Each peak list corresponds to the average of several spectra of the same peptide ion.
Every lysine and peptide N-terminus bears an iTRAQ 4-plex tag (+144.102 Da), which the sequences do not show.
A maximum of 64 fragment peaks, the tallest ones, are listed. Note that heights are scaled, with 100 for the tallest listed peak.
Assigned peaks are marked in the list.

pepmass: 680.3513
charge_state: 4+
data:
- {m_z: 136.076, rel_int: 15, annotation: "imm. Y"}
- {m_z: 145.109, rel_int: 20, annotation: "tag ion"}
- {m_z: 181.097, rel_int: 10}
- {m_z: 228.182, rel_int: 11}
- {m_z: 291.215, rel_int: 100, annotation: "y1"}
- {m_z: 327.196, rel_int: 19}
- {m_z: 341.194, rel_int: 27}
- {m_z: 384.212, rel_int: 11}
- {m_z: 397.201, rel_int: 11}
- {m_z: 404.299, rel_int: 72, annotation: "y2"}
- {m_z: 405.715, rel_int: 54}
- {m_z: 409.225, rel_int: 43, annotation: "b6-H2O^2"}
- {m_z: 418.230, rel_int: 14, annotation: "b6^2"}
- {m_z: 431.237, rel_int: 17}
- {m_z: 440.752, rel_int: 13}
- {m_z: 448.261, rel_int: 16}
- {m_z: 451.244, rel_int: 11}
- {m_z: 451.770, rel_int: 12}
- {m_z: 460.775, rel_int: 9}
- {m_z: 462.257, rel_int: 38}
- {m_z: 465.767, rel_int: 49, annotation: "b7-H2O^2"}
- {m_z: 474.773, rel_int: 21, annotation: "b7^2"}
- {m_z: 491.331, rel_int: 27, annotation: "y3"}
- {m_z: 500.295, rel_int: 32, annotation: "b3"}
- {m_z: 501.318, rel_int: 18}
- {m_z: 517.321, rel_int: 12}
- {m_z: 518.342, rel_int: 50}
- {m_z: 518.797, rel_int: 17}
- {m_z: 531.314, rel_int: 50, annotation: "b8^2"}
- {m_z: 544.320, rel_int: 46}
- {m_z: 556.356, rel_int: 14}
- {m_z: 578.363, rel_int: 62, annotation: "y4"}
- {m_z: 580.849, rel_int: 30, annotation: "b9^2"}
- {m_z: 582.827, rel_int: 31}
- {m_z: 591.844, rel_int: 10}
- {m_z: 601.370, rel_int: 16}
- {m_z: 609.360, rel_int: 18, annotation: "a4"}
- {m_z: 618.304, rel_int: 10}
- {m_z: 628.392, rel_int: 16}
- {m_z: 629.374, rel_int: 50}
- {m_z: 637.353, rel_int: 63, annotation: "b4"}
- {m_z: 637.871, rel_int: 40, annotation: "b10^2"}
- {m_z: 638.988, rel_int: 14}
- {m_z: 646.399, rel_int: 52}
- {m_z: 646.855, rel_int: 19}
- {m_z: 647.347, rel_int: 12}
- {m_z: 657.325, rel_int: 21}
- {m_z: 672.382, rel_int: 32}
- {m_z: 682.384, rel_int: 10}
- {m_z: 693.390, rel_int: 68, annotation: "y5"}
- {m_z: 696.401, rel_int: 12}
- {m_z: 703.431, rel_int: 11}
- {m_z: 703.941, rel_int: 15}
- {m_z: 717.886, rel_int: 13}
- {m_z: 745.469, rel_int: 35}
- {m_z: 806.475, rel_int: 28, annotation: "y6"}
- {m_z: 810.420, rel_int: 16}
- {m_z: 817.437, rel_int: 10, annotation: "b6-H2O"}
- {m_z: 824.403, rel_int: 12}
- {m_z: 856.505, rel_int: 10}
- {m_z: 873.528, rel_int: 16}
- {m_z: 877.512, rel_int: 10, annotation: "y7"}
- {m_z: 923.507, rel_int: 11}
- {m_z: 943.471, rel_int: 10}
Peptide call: QNIHPTIIVNC[Pyro-carbamidomethyl]YM[Oxidation]NALDSSLK
Confidence in the match: firm, 99%
Theoretical neutral mass: 2717.3760 Da; Intensity explained: 47%; Bonds covered: 14 of 20; Order not shown by the fragments: Q1-I3, P5-T6, C11-N14

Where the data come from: The specimen is from Plasmodium falciparum. The experiment used HCD for fragmentation.